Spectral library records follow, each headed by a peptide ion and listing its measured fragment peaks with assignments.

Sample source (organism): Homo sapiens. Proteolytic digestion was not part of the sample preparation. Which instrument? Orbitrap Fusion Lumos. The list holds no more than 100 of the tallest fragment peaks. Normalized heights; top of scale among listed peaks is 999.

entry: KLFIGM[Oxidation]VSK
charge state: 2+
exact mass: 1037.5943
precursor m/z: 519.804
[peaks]
- 101.107 (11) "a1+"
- 122.081 (10)
- 129.102 (254) "y1-H2O+"
- 147.113 (18) "y1+"
- 180.102 (53)
- 197.164 (34)
- 224.175 (15) "b2-H2O+"
- 225.160 (19) "b2-NH3+"
- 231.149 (14)
- 234.144 (28) "y2+"
- 242.186 (34) "b2+"
- 299.061 (20)
- 389.256 (22) "b3+"
- 465.215 (12) "FIGM[Oxidation] internal"
- 473.272 (23) "y5-CH4SO+"
- 474.342 (11) "a4+"
- 502.338 (14) "b4+"
- 510.799 (21) "precursor-H2O++"
- 537.269 (91) "y5+"
- 556.307 (11)
- 557.309 (23)
- 586.354 (24) "y6-CH4SO+"
- 613.330 (20)
- 650.355 (82) "y6+"
- 706.395 (17) "b6+"
- 733.423 (139) "y7-CH4SO+"
- 776.391 (23)
- 777.396 (74)
- 797.422 (388) "y7+"
- 805.462 (19) "b7+"
- 846.508 (115) "y8-CH4SO+"
- 892.496 (28) "b8+"
- 910.505 (236) "y8+"
- 957.576 (60)
- 973.514 (32)
- 974.601 (277)
- 1003.560 (10)
- 1021.573 (143)
- 1038.599 (999) "precursor+"
END
Confidence: very high, 99%

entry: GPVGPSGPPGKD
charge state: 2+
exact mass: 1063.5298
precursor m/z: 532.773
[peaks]
- 127.086 (29) "a2+"
- 129.102 (30)
- 147.112 (10)
- 155.081 (58) "b2+"
- 226.154 (15) "a3+"
- 254.149 (19) "b3+"
- 283.175 (14) "a4+"
- 311.171 (15) "b4+"
- 416.213 (11) "y4+"
- 454.301 (46)
- 513.266 (20) "y5+"
- 523.315 (22)
- 523.809 (44)
- 570.287 (12) "y6+"
- 609.261 (36)
- 610.264 (71)
- 678.356 (10)
- 754.372 (88) "y8+"
- 803.411 (24) "b10+"
- 811.393 (196) "y9+"
- 910.462 (72) "y10+"
- 935.540 (107)
- 1007.514 (33) "y11+"
- 1046.522 (17)
- 1063.634 (999)
- 1064.541 (135) "precursor+"
END
Confidence: very high, 99%

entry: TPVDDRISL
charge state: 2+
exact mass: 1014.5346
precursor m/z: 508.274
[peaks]
- 132.102 (25) "y1+"
- 169.133 (50) "PV-CO internal"
- 171.113 (88) "a2+"
- 173.129 (19)
- 178.151 (11)
- 197.128 (31) "PV internal"
- 199.107 (78) "b2+"
- 201.123 (13) "y2-H2O+"
- 219.133 (25) "y2+"
- 232.134 (12)
- 298.176 (27) "b3+"
- 345.096 (19)
- 348.687 (10)
- 363.106 (19)
- 373.091 (22)
- 387.192 (12)
- 391.102 (113)
- 401.207 (17)
- 409.112 (104)
- 419.097 (26)
- 437.107 (267)
- 437.140 (14)
- 455.118 (128)
- 488.319 (17) "y4+"
- 545.284 (11)
- 603.345 (95) "y5+"
- 698.418 (26)
- 699.421 (78)
- 718.372 (451) "y6+"
- 783.399 (61)
- 797.416 (22) "b7+"
- 813.446 (17)
- 817.441 (464) "y7+"
- 827.424 (12)
- 883.475 (11)
- 884.454 (42) "b8+"
- 902.458 (33)
- 914.493 (999) "y8+"
- 997.529 (62)
- 1015.540 (426) "precursor+"
- 1015.618 (25)
END
Confidence: very high, 99%

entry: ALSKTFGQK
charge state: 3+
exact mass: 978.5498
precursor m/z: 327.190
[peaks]
- 104.070 (89)
- 110.071 (39)
- 116.994 (22)
- 122.081 (129)
- 127.086 (28)
- 129.102 (865) "y1-H2O+"
- 130.086 (76) "y1-NH3+"
- 130.445 (21)
- 136.974 (213)
- 143.118 (39)
- 147.112 (143) "y1+"
- 152.952 (598)
- 154.942 (146)
- 154.984 (628)
- 157.096 (31)
- 157.133 (321) "a2+"
- 159.112 (21)
- 170.957 (256)
- 170.963 (85)
- 171.112 (25)
- 172.953 (284)
- 172.995 (233)
- 174.992 (624)
- 182.943 (24)
- 186.087 (43)
- 194.961 (23)
- 203.889 (24)
- 212.954 (23)
- 214.988 (781)
- 216.134 (129)
- 221.128 (71)
- 226.154 (57)
- 230.961 (65)
- 232.955 (272)
- 232.998 (118)
- 235.118 (26)
- 240.133 (58) "y4++"
- 244.165 (131) "a3+"
- 248.933 (85)
- 248.971 (721)
- 249.123 (47)
- 250.999 (76)
- 257.159 (31) "y2-H2O+"
- 258.144 (36) "y2-NH3+"
- 264.943 (202)
- 266.079 (24)
- 266.943 (999)
- 266.981 (328)
- 275.148 (31)
- 275.169 (26) "y2+"
- 279.143 (26)
- 284.954 (462)
- 297.155 (58)
- 306.144 (31)
- 308.973 (167)
- 315.165 (55) "y3-NH3+"
- 323.170 (42)
- 325.222 (63)
- 332.191 (164) "y3+"
- 349.696 (29)
- 353.708 (31)
- 383.737 (34)
- 398.220 (46) "y7++"
- 408.708 (63)
- 425.569 (32)
- 434.201 (42)
- 479.260 (148) "y4+"
- 538.298 (50)
- 559.700 (39)
- 562.299 (38) "y5-H2O+"
- 580.306 (401) "y5+"
- 708.403 (49) "y6+"
- 795.434 (182) "y7+"
END
Confidence: very high, 99%

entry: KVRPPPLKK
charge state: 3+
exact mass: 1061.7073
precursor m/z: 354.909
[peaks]
- 101.107 (26) "a1+"
- 104.070 (52)
- 110.071 (100)
- 122.081 (54)
- 129.102 (999) "y1-H2O+"
- 130.086 (231) "y1-NH3+"
- 136.076 (84)
- 143.118 (68)
- 147.113 (260) "y1+"
- 178.151 (53)
- 183.149 (106)
- 199.107 (228)
- 201.017 (32)
- 211.144 (50) "b2-NH3+"
- 211.648 (73)
- 214.972 (52)
- 216.967 (31)
- 218.655 (78)
- 225.645 (44)
- 227.102 (127)
- 229.154 (180)
- 239.150 (138)
- 242.186 (32)
- 252.122 (33)
- 256.177 (113)
- 257.197 (56) "y2-H2O+"
- 273.203 (29)
- 275.207 (126) "y2+"
- 276.988 (47)
- 282.156 (35)
- 289.692 (62) "b5++"
- 314.134 (31)
- 324.221 (53)
- 325.708 (31)
- 329.705 (48) "b6-NH3++"
- 339.238 (40) "PLK internal"
- 350.217 (34)
- 353.229 (45) "VRP internal"
- 367.244 (64) "b3-NH3+"
- 381.198 (28)
- 383.275 (79)
- 384.273 (34) "b3+"
- 388.291 (49) "y3+"
- 418.278 (74) "y7++"
- 422.289 (27)
- 425.729 (92)
- 447.234 (36)
- 453.292 (40)
- 458.806 (60) "b8++"
- 459.301 (90) "y8-NH3++"
- 464.296 (290) "b4-NH3+"
- 464.770 (43)
- 469.280 (36)
- 473.267 (60)
- 473.757 (29)
- 485.344 (139) "y4+"
- 509.293 (62)
- 512.316 (35)
- 513.349 (91)
- 533.345 (499) "PPPLK internal"
- 550.380 (108)
- 551.354 (30)
- 559.395 (32)
- 561.352 (320) "b5-NH3+"
- 582.398 (63) "y5+"
- 612.309 (32)
- 630.407 (105)
- 632.423 (185)
- 638.337 (66)
- 650.408 (90)
- 660.419 (261)
- 673.363 (28)
- 675.430 (63) "b6+"
- 677.447 (37)
- 679.451 (102) "y6+"
- 689.441 (28)
- 690.714 (27)
- 716.377 (78)
- 720.418 (28)
- 735.389 (308)
- 737.442 (759)
- 743.492 (129)
- 760.516 (144) "a7+"
- 771.488 (90) "b7-NH3+"
- 788.516 (377) "b7+"
- 806.525 (45)
- 811.449 (50)
- 829.464 (288)
- 835.544 (34) "y7+"
- 848.471 (202)
- 850.452 (34)
- 866.483 (538)
- 883.462 (72)
- 917.527 (130)
- 934.619 (547) "y8+"
- 963.535 (955)
- 1019.247 (31)
- 1019.449 (40)
- 1027.672 (159)
- 1045.683 (270)
END
Confidence: very high, 99%

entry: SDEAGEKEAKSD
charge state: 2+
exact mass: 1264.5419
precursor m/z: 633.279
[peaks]
- 129.102 (40)
- 175.071 (22) "a2+"
- 178.151 (20)
- 203.066 (52) "b2+"
- 221.076 (41) "y2+"
- 332.108 (48) "b3+"
- 349.170 (19) "y3+"
- 403.144 (17) "b4+"
- 420.208 (15) "y4+"
- 523.242 (44) "b10++"
- 589.209 (12) "b6+"
- 589.761 (22) "y11++"
- 643.341 (28)
- 677.346 (17) "y6+"
- 714.376 (19)
- 806.386 (15) "y7+"
- 843.419 (14)
- 846.343 (33) "b8+"
- 863.409 (90) "y8+"
- 917.383 (78) "b9+"
- 934.444 (101) "y9+"
- 1008.462 (34)
- 1045.479 (37) "b10+"
- 1052.488 (83)
- 1063.491 (133) "y10+"
- 1096.484 (33)
- 1114.497 (34) "b11-H2O+"
- 1132.506 (93) "b11+"
- 1247.533 (101)
- 1265.545 (999) "precursor+"
END
Confidence: very high, 99%